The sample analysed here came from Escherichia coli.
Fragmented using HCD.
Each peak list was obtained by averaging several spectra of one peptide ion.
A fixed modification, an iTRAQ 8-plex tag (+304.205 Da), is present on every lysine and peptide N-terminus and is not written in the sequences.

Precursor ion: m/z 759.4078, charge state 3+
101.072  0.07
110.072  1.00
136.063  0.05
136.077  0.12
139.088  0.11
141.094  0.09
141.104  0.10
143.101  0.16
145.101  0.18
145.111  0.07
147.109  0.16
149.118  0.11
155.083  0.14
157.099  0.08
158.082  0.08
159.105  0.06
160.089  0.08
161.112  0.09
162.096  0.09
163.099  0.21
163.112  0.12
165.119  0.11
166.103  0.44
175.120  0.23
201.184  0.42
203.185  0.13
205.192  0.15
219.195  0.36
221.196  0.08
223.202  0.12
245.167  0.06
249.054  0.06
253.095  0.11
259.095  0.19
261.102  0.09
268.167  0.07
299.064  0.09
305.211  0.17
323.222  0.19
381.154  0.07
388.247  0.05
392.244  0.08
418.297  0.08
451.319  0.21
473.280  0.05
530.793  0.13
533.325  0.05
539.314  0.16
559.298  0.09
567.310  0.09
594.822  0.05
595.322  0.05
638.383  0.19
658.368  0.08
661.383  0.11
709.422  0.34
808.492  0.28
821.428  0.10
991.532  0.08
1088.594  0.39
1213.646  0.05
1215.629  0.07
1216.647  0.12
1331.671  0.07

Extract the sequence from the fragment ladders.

Precursor record: m/z 759.4078 | charge 3+ | neutral mass 2275.202 Da.

The y series goes from the C-terminus, and its starting value is water plus a proton (19.018):
y1 175.120: +156.102 = R
y? 559.298: +384.178 = residues not identified by this step
y? 658.368: +99.070 = V
y? 821.428: +163.060 = Y
y? 991.532: +170.104 = a gap that may be A + V, or G + L/I (this step gives no order)
y? 1088.594: +97.062 = P
y? 1216.647: +128.053 = Q
y? 1331.671: +115.024 = a mass that would fit D
Gap between the last y ion and the whole peptide (MH+): 944.54 = residues not identified by this step

b series, read from the N-terminus, beginning at a proton (1.007):
b1 392.244: +391.237 = S with the terminal +304.21
b2 539.314: +147.070 = F
b3 638.383: +99.069 = V
b4 709.422: +71.039 = A
b5 808.492: +99.070 = V

Joining the ladders at b 808.492 and y 1331.671: 137.05 = H

These singly charged ions give only part of the sequence: SFVAVH{115.024}QP{170.104}YV{384.178}R.

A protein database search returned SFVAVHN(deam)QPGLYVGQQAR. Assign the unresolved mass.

115.024: N(deam), 115.027 by calculation
170.104: GL, 170.106 by calculation
384.178: GQQA, 384.176 by calculation
Its calculated mass is 2275.202 Da, and the precursor gives 2275.202.

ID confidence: very high, 99%
Ions assigned:
101.072: immonium Q
110.072: immonium H
136.077: immonium Y
175.120: y1
268.167: internal PGL
305.211: whole tag
381.154: internal HN(deam)Q
392.244: b1
473.280: b6++
530.793: b7++
539.314: b2
559.298: y5
594.822: b8++
595.322: b8++ iso1
638.383: b3
658.368: y6
709.422: b4
808.492: b5
821.428: y7
991.532: y9
1088.594: y10
1216.647: y11
1331.671: y12